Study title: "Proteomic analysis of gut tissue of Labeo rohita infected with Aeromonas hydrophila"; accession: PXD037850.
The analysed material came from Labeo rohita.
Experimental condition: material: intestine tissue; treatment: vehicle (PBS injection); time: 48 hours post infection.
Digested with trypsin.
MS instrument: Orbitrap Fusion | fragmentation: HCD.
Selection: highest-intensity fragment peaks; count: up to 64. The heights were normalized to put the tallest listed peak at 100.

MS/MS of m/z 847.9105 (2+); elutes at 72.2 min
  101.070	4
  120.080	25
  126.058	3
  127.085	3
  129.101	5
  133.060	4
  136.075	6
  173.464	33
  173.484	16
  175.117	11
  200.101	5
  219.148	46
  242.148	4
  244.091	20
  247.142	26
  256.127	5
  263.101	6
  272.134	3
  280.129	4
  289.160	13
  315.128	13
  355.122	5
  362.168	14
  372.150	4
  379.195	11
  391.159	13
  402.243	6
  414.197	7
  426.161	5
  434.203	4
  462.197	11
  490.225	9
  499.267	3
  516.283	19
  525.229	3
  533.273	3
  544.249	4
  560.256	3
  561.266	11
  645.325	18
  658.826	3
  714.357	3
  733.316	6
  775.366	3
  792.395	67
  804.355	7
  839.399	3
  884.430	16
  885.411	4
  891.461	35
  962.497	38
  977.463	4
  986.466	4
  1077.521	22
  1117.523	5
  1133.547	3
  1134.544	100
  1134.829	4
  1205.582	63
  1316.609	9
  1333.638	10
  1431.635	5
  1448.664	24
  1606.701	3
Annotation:
175.117  y_1
289.160  y_2
402.243  y_3
516.283  y_4
645.325  y_5
792.395  y_6
891.461  y_7
962.497  y_8
1077.521  y_9
1134.544  y_10
1205.582  y_11
1333.638  y_12
1448.664  y_13
247.142  b_2
362.168  b_3
490.225  b_4
561.266  b_5
733.316  b_7
272.134  y_2-NH3
775.366  y_6-NH3
1117.523  y_10-NH3
1316.609  y_12-NH3
1431.635  y_13-NH3
885.411  b_9-H2O
219.148  a_2
200.101  int(QA)
244.091  int(DQ)
263.101  int(FD)
315.128  int(DQA)
372.150  int(DQAG)
391.159  int(FDQ)
462.197  int(FDQA)
101.070  imm(Q)
120.080  imm(F)
Suggested sequence: VFDQAGDAVFENINR
Confidence: confident, 99%
Other contenders: none
Modifications: none
Calculated mass: 1693.8060 Da
Intensity explained: 79%
Cleavages seen: 13 of 14
Protein match: Complex III subunit 9 (H4Q32_019711, A0ABQ8LMI2)
Protein's organism: Labeo rohita
Residues the ladder does not order: V1-F2